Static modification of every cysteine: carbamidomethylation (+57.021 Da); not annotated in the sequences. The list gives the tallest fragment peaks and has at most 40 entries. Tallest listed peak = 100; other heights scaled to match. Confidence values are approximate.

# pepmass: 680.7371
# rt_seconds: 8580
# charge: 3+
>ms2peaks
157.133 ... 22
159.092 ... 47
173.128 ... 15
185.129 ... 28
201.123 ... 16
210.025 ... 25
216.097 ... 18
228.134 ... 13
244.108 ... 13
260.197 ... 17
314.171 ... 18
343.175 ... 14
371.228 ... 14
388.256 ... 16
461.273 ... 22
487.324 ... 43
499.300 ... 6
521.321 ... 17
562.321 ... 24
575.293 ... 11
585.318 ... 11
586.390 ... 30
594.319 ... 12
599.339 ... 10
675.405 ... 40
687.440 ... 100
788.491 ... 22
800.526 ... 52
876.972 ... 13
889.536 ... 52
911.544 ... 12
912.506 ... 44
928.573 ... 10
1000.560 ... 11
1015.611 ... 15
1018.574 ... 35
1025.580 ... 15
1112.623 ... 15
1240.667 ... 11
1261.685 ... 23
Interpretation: LAELKIDELSQLTVVQLK
Match probability: 99%
Could also be: -
Mods: none
Calculated monoisotopic mass: 2039.1878 Da
Backbone bonds with an ion: 11 of 17
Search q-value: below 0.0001
Source protein: Probable serine--tRNA ligase, cytoplasmic (sars-1, Q18678)
Position in protein: 88-105
Observed mass: 2039.189 Da
Fragment matches: 687.44 y(6), 800.53 y(7), 912.51 b(8), 487.32 y(4), 586.39 y(5), 185.13 b(2), 157.13 a(2), 314.17 b(3), 216.10 internal-SQ, 260.20 y(2), 388.26 y(3), 201.12 internal-LS, 1025.58 b(9), 1112.62 b(10), 1015.61 y(9), 173.13 internal-LS-28, 371.23 y(3)-17, 228.13 internal-VQ, 499.30 y(9)-18^2

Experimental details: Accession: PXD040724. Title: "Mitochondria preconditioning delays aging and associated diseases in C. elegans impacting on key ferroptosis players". Species of origin: Caenorhabditis elegans. Sample details: material: whole worms; extract: tryptic digest of worm lysate. Proteolytic enzyme: trypsin. Spectra were acquired on Q Exactive.